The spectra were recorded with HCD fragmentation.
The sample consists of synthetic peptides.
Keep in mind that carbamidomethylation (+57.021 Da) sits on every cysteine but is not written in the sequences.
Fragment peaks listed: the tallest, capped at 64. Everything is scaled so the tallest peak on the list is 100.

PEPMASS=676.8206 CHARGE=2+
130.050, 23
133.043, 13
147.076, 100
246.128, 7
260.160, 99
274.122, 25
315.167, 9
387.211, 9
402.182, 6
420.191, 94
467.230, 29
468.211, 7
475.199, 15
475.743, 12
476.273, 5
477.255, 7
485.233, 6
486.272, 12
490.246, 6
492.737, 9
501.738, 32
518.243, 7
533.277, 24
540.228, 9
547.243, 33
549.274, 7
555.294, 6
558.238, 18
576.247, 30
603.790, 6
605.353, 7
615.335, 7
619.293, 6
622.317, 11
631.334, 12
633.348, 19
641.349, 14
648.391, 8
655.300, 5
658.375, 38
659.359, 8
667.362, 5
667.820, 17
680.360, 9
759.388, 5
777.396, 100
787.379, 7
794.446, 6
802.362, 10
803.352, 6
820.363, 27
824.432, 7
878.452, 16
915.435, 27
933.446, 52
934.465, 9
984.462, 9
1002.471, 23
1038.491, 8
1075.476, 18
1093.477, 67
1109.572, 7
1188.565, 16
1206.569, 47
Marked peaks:
y6	777.40
y1	147.08
y2	260.16
y3	420.19
b9	1093.48
b8	933.45
b10	1206.57
b5	576.25
b7	820.36
b8-H2O	915.44
LC internal	274.12
y4	533.28
y1-NH3	130.05
b5-H2O	558.24
b9-H2O	1075.48
precursor-H2O 2+	667.82
b10-H2O	1188.57
y7	878.45
b4	475.20
imm(C(cam))	133.04
b7-H2O	802.36
b3	315.17
y8	1038.49
PFLC internal	518.24
LC-CO internal	246.13
y3-H2O	402.18
b7-NH3	803.35
Peptide: QSVCTPFLCLQ
Confidence: 99%
Mods: only the fixed ones | Precursor mass error: +0.2 ppm | Share of listed intensity explained: 68% | Precursor neutral mass: 1351.627 Da | Order not fixed by the main ion series: Q1-V3, P6-F7